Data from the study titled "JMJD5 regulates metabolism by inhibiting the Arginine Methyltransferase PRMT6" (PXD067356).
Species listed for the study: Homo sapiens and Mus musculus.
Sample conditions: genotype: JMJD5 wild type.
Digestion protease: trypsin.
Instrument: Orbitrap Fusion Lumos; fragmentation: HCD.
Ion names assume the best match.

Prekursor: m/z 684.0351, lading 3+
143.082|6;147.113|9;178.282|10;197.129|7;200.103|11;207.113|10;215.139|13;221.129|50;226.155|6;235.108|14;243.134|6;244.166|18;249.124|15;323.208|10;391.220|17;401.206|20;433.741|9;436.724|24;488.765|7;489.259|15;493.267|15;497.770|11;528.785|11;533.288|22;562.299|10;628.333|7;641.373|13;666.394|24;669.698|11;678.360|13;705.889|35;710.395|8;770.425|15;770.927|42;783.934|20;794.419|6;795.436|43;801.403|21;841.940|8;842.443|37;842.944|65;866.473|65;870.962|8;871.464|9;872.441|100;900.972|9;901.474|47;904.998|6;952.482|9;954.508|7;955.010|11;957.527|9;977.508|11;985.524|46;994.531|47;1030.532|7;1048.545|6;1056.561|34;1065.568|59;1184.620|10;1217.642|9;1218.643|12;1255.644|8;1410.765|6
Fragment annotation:
m/z 143.082: b1
m/z 147.113: y1
m/z 200.103: AQ internal
m/z 401.206: b7++
m/z 433.741: y7++
m/z 436.724: b8++
m/z 488.765: y8-H2O++
m/z 489.259: y8-NH3++
m/z 493.267: b9++
m/z 497.770: y8++
m/z 528.785: b10++
m/z 533.288: y9++
m/z 628.333: b12++
m/z 641.373: b6
m/z 666.394: y5
m/z 678.360: parent-NH3+++
m/z 795.436: y6
m/z 801.403: b7
m/z 866.473: y7
m/z 870.962: b16++
m/z 871.464: b16++ M+1
m/z 872.441: b8
m/z 954.508: y17++
m/z 955.010: y17++ M+1
m/z 957.527: a9
m/z 977.508: y8-NH3
m/z 985.524: b9
m/z 994.531: y8
m/z 1048.545: y9-NH3
m/z 1056.561: b10
m/z 1065.568: y9
m/z 1184.620: b11
Match: [+43.0058]-VATRGLC[+57.0215]AIAQAESLRYK
Confidence in the match: tentative, 60%